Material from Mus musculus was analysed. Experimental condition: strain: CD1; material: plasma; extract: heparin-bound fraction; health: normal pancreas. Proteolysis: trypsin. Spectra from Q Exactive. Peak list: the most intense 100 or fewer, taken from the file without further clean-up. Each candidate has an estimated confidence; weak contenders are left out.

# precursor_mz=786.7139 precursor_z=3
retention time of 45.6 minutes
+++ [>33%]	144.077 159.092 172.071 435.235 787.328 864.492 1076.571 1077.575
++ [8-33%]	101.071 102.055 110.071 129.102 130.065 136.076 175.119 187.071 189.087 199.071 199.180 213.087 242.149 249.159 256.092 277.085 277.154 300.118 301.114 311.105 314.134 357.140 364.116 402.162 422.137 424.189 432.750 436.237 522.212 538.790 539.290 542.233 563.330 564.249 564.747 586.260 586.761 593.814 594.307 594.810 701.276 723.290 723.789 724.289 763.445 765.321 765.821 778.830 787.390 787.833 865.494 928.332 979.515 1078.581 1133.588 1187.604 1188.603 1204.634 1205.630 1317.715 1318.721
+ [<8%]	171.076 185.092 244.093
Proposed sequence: [+57.0215]-GGETSEM[+15.9949]YLIQPDTSIKPYR, 75%
Observed mass: 2357.120 Da
Peak assignments: 1076.571 is y9; 172.071 is b2; 1077.575 is y9 isotope; 435.235 is y3; 144.077 is a2; 864.492 is y7; 538.790 is y9^2+; 136.076 is immonium Y; 594.307 is y10-NH3^2+; 1204.634 is y10; 102.055 is immonium E; 213.087 is PD internal; 301.114 is b3; 1317.715 is y11; 539.290 is y9^2+ isotope; 424.189 is M[+15.9949]YL internal; 563.330 is y4; 175.119 is y1; 1078.581 is y9 2nd isotope; 1318.721 is y11 isotope; 701.276 is b7-CH4SO; 593.814 is y10-H2O^2+; 101.071 is immonium Q; 865.494 is y7 isotope; 311.105 is M[+15.9949]Y internal; 402.162 is b4; 277.154 is YL internal; 364.116 is SEM[+15.9949] internal; 432.750 is y7^2+; 1205.630 is y10 isotope; 763.445 is y6; 249.159 is YL-CO internal; 979.515 is y8; 277.085 is EM[+15.9949] internal; 242.149 is IQ internal; 187.071 is GE internal; 189.087 is TS internal; 594.810 is y10-NH3^2+ isotope; 314.134 is PDT internal; 436.237 is y3 isotope; 1187.604 is y10-NH3; 1188.603 is y10-NH3 isotope; 928.332 is b8; 185.092 is PD-CO internal; 171.076 is TS-H2O internal